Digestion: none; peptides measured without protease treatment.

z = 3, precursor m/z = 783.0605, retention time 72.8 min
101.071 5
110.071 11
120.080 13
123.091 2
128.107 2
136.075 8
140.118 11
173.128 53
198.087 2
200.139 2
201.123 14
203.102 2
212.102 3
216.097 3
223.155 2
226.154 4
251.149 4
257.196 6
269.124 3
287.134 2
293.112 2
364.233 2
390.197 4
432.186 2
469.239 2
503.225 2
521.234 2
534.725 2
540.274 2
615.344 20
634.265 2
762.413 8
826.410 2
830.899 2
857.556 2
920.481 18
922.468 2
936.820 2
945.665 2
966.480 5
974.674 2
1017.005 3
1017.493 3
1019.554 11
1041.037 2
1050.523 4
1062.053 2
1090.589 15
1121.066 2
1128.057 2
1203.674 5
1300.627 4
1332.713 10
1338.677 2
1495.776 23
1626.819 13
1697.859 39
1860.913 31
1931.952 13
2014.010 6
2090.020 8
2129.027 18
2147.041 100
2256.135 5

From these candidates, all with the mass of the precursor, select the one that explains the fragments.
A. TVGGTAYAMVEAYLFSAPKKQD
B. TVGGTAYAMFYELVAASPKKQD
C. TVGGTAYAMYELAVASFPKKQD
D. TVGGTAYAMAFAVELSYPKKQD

Choice C, TVGGTAYAMYELAVASFPKKQD. Matched b and y fragment ions: 13 for A, 12 for B, 18 for C and 12 for D.

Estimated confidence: 99%
Identified fragments:
ion	m/z
y3	390.20
y5	615.34
y6	762.41
y8	920.48
y9	1019.55
y10	1090.59
y11	1203.67
y12	1332.71
y13	1495.78
y14	1626.82
y15	1697.86
y16	1860.91
y17	1931.95
y17 2+	966.48
y18 2+	1017.01
y19	2090.02
y20	2147.04
b2	201.12
y20-H2O	2129.03
b6-H2O	469.24
a2	173.13
int GGT-H2O	198.09
int GGT	216.10
int PK	226.15
int KK	257.20
int GGTA	287.13
int YE	293.11
immonium Q	101.07
immonium F	120.08
immonium Y	136.08